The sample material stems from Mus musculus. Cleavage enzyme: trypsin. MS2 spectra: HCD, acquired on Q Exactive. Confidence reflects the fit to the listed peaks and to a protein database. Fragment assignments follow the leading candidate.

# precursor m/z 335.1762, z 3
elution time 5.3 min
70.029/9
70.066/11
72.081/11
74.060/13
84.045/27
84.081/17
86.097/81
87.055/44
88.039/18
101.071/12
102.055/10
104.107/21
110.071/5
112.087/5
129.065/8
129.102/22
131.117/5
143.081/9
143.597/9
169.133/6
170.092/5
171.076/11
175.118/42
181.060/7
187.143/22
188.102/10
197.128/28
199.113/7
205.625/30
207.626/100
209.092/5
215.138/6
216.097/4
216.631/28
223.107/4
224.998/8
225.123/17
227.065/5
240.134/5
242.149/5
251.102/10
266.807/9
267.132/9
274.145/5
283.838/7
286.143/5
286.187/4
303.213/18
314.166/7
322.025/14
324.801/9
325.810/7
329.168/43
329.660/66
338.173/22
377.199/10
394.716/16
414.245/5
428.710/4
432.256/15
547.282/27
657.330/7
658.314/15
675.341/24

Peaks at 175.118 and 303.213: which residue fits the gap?
The separation is 128.095, consistent with lysine (K) at residue mass 128.095.

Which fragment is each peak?
74.060 immonium T, 84.045 immonium E-18, 84.081 immonium K-17, 86.097 immonium L/I, 87.055 a1, 88.039 immonium D, 101.071 immonium Q, 102.055 immonium E, 112.087 immonium R-17, 143.597 y2-17(2+), 175.118 y1, 187.143 internal TL-28, 188.102 a2, 197.128 internal TL-18, 207.626 y3-18(2+), 215.138 internal TL, 216.097 b2, 216.631 y3(2+), 242.149 internal LQ, 274.145 y4(2+), 286.187 y2-17, 303.213 y2, 329.660 y5-17(2+), 338.173 y5(2+), 394.716 y6(2+), 414.245 y3-18, 432.256 y3, 547.282 y4, 657.330 y5-18, 658.314 y5-17, 675.341 y5

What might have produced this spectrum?
NTLQDEKR (prob. 0.99)

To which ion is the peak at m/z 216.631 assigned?
That's y3(2+) at m/z 216.631, in other words the last 3 residues (EKR), charge 2+.

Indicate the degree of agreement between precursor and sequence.
The error is -2.6 ppm relative to the theoretical m/z of 335.1771.

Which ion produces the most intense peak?
m/z 207.626, ion y3-18(2+), the last 3 residues (EKR), charge 2+ after loss of water.

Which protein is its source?
Myosin-11 (Myh11, O08638), residues 1725 to 1732.